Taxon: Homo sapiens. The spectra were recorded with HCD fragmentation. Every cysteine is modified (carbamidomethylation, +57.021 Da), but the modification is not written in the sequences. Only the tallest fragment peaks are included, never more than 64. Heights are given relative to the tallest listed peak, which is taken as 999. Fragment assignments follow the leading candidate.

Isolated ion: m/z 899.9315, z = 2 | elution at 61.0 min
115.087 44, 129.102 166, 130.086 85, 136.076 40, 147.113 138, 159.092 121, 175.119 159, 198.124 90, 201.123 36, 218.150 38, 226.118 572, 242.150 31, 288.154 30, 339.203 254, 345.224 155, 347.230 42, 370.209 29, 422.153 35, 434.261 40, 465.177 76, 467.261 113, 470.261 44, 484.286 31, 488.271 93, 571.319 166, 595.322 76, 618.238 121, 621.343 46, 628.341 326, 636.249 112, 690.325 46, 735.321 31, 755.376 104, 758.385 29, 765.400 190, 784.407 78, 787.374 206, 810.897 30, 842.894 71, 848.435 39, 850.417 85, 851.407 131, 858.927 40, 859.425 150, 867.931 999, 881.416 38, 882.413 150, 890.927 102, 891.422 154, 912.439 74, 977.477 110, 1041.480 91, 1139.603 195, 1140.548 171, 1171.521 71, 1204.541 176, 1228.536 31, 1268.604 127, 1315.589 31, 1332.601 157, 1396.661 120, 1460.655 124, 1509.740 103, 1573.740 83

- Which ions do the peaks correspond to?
  - 175.12: y1 +R
- 345.22: y3 +GL
- 571.32: y5 +PE
- 628.34: y6 +G
- 765.40: y7 +H
- 912.44: y8 +M(+15.99)
- 1041.48: y9 +E
- 1204.54: y10 +Y
- 1332.60: y11 +Q
- 1460.66: y12 +Q
- 1573.74: y13 +L
- 787.37: y13++
- 851.41: y14++ +Q
- 226.12: b2 +PQ
- 339.20: b3 +L
- 467.26: b4 +Q
- 595.32: b5 +Q
- 758.39: b6 +Y
- 1171.52: b9 +EM(+15.99)H
- 1228.54: b10 +G
- 848.44: y8-CH4SO
- 977.48: y9-CH4SO
- 1140.55: y10-CH4SO
- 1268.60: y11-CH4SO
- 1396.66: y12-CH4SO
- 1509.74: y13-CH4SO
- 755.38: y13-CH4SO++
- 842.89: y14-NH3++
- 198.12: a2
- 867.93: p-CH4SO++
- 890.93: p-H2O++
- 891.42: p-NH3++
- 242.15: int QL
- 370.21: int QLQ
- 136.08: immonium Y

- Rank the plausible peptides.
  1. PQLQQYEM(+15.99)HGPEGLR (confidence 0.99)

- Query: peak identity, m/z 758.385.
  m/z 758.385 = b6; the first 6 residues (PQLQQY), charge 1+.